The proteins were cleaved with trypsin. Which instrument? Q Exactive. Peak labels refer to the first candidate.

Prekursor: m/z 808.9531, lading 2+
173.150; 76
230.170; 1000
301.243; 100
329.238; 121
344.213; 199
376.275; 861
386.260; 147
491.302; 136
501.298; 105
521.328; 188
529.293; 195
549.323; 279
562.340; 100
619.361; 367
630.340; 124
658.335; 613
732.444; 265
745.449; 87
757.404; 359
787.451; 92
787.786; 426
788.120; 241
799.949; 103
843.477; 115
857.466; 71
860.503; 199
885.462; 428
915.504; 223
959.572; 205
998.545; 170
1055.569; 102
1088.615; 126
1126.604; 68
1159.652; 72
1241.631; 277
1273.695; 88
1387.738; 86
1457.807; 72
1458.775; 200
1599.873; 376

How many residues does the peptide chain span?
11 residues long.

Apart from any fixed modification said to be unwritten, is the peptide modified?
Yes. To be listed: a TMT 6/10/11-plex tag on the N-terminus and a TMT 6/10/11-plex tag on K11.

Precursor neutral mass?
Using (m/z − 1.00728) × 2, the mass is 1615.892 Da.

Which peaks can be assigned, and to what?
y1 +K[TMT6plex] 376.275 | y2 +D 491.302 | y3 +A 562.340 | y4 +G 619.361 | y5 +L 732.444 | y6 +Q 860.503 | y7 +V 959.572 | y8 +E 1088.615 | y9 +A 1159.652 | y10 +N 1273.695 | b1 +[TMT6plex]-N 344.213 | b3 +NA 529.293 | b4 +E 658.335 | b5 +V 757.404 | b6 +Q 885.462 | b7 +L 998.545 | b8 +G 1055.569 | b9 +A 1126.604 | b10 +D 1241.631 | y6-NH3 843.477 | a3 501.298 | a4 630.340 | a6 857.466 | parent-H2O(2+) 799.949 | intact tag 230.170

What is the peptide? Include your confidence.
{"[TMT6plex]-NNAEVQLGADK[TMT6plex]": "confident"}

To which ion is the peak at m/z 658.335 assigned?
m/z: 658.335 | Ion: b4 | Description: the first 4 residues (NNAE), charge 1+